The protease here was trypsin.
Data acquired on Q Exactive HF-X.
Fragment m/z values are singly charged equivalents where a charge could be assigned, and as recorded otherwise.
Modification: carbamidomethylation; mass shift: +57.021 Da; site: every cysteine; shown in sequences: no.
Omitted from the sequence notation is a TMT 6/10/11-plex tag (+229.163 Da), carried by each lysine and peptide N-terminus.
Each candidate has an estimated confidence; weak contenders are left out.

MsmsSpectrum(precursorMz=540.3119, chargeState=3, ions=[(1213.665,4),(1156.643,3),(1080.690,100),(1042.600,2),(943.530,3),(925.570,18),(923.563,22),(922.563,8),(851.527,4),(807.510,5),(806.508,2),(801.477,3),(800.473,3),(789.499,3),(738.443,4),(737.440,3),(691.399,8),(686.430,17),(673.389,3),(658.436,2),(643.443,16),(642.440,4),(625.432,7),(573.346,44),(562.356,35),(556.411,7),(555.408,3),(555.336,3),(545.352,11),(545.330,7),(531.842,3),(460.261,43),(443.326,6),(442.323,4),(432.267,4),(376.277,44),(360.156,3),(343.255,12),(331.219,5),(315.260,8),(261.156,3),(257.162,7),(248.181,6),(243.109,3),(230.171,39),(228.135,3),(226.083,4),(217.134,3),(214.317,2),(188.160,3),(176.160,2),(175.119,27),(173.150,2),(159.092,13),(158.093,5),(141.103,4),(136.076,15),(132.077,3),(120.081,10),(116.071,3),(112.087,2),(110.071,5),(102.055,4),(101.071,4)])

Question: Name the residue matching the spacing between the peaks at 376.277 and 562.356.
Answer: A difference of 186.079 is observed; it matches tryptophan (W), residue mass 186.079.

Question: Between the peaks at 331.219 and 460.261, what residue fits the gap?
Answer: For a gap of 129.042, the match is glutamate (E), with residue mass 129.043.

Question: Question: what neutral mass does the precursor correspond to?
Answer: 1617.914 Da, calculated as (m/z − 1.00728) × 3.

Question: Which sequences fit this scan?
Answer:
#1 TEILNQEWK | 99%

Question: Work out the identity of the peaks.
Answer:
imm Q	101.071
imm E	102.055
imm W	159.092
intact tag	230.171
b1	331.219
y1	376.277
a2	432.267
b2	460.261
y2-NH3	545.330
a3	545.352
b3-H2O	555.336
y2	562.356
b3	573.346
a4	658.436
y3-H2O	673.389
b4	686.430
y3	691.399
b5	800.473

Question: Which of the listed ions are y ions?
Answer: y1, y2 and y3.

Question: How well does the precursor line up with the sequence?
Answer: By calculation the m/z is 540.3117, which means an error of +0.4 ppm.

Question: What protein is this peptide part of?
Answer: Histone-lysine N-methyltransferase EZH2 (EZH2, Q15910), residues 53 to 61.